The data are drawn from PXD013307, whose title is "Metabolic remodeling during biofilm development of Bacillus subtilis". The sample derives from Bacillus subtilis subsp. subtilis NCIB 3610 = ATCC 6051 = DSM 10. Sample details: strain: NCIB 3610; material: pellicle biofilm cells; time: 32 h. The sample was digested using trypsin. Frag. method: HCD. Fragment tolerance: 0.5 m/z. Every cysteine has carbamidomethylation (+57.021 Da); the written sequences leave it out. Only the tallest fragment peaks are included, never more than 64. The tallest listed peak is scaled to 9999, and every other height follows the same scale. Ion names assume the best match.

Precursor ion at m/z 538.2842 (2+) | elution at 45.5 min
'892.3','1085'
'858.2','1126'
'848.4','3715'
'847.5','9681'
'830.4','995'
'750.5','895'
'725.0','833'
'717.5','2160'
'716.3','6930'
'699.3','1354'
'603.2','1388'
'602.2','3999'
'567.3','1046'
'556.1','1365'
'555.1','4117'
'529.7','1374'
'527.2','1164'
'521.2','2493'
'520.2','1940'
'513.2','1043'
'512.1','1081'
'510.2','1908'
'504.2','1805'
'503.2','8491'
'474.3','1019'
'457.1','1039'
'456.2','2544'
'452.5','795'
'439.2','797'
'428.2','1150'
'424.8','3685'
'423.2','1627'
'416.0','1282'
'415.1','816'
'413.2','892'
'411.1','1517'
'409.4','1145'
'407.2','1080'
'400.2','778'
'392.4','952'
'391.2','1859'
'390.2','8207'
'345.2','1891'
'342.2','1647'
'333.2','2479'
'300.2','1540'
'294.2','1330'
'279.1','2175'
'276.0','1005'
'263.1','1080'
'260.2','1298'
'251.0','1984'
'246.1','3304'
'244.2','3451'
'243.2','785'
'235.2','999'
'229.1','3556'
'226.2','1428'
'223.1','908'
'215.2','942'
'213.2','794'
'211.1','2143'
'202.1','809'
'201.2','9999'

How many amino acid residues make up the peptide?
9 residues in total.

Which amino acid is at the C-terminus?
Lysine, K.

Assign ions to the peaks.
201.2 [a2]; 211.1 [b2-H2O]; 229.1 [b2]; 333.2 [y2]; 342.2 [b3-H2O]; 390.2 [y3]; 391.2 [y3 M+1]; 456.2 [b4-H2O]; 474.3 [b4]; 503.2 [y4]; 504.2 [y4 M+1]; 555.1 [b5-H2O]; 556.1 [b5-H2O M+1]; 602.2 [y5]; 603.2 [y5 M+1]; 716.3 [y6]; 717.5 [y6 M+1]; 847.5 [y7]; 848.4 [y7 M+1]

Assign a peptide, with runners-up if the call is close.
EVMNVLGWK
Assignment confidence: 99%

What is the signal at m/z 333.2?
At m/z 333.2 the ion is y2, which denotes the last 2 residues (WK), charge 1+.

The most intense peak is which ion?
The ion observed at m/z 201.2 is a2. It represents the first 2 residues (EV), charge 1+, minus CO.